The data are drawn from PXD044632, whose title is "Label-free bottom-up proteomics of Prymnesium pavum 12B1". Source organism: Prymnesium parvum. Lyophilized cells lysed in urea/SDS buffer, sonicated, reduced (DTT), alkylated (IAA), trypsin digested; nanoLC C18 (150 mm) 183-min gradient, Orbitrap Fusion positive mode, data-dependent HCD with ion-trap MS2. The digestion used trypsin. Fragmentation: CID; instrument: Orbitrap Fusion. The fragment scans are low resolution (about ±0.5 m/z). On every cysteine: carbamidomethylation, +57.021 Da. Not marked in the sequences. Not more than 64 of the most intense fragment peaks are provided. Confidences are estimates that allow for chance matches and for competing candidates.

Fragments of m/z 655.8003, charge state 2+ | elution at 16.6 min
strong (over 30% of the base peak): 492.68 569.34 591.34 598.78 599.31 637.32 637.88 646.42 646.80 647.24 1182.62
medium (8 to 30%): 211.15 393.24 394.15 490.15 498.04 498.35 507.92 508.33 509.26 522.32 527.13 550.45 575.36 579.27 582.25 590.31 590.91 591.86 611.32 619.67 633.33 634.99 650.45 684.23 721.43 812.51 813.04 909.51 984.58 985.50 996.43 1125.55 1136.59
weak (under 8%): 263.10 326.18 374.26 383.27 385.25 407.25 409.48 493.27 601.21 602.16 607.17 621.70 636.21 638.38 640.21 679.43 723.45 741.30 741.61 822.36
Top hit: KGESSTAASMADR (confidence 99%)
PTMs: none
Calculated monoisotopic mass: 1309.5932 Da
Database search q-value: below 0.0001
Protein match: Uncharacterized protein (AB1Y20_011073, A0AB34IPF2)
Measured neutral mass: 1309.586 Da
Fragment ions: 646.42 is parent-H2O 2+, 1182.62 is y12, 996.43 is y10, 1136.59 is b12, 721.43 is y7, 633.33 is y6-NH3, 579.27 is y5, 650.45 is y6, 590.31 is b6, 909.51 is y9, 1125.55 is y11, 822.36 is y8, 374.26 is a4, 385.25 is b4-NH3